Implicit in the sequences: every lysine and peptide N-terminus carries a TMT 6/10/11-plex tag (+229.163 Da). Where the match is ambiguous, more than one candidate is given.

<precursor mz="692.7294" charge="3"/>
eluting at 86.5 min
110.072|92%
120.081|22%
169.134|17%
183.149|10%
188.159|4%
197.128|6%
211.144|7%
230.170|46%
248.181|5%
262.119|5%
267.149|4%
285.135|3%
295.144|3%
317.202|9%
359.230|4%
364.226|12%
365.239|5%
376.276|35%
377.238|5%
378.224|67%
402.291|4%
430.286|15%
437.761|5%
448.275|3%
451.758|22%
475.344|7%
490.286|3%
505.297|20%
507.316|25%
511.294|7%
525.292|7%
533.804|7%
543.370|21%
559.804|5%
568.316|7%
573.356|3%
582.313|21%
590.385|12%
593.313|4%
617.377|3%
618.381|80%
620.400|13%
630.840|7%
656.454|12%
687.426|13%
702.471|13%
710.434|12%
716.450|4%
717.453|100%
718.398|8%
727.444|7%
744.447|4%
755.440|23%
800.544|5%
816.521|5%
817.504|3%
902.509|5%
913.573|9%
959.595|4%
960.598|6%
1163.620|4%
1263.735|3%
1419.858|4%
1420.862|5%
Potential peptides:
  FAGLHFFNPVPLMK - secure
Modified residues: only the fixed ones
Monoisotopic mass: 2075.1796 Da
Explained intensity: 76%
Bond coverage: 13 of 13
Neutral mass: 2075.166 Da
Fragment assignments: 717.453 y4, 110.072 imm H, 618.381 b4, 378.224 b5(2+), 230.170 tag ion, 376.276 y1, 507.316 y2, 755.440 b5, 451.758 b6(2+), 120.081 imm F, 582.313 b8(2+), 505.297 b3, 169.134 PV-CO internal, 620.400 y3, 590.385 a4, 183.149 PL-CO internal, 913.573 y6, 211.144 PL internal, 727.444 a5, 630.840 b9(2+), 525.292 b7(2+), 197.128 PV internal, 262.119 FN internal, 816.521 y5, 377.238 b1, 902.509 b6, 267.149 FF-CO internal, 359.230 y4(2+), 1163.620 b8, 295.144 FF internal, 490.286 y2-NH3, 448.275 b2, 285.135 HF internal

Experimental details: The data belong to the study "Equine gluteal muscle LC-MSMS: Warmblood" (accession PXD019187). The sample material stems from Equus caballus. Experimental condition: strain: Warmblood; material: gluteus medius muscle; mixed groups: myofibrillar myopathy and control horses in one TMT10 set; extract: RIPA buffer protein extract, tryptic peptides. Cleaved with trypsin. Data were collected on Q Exactive HF.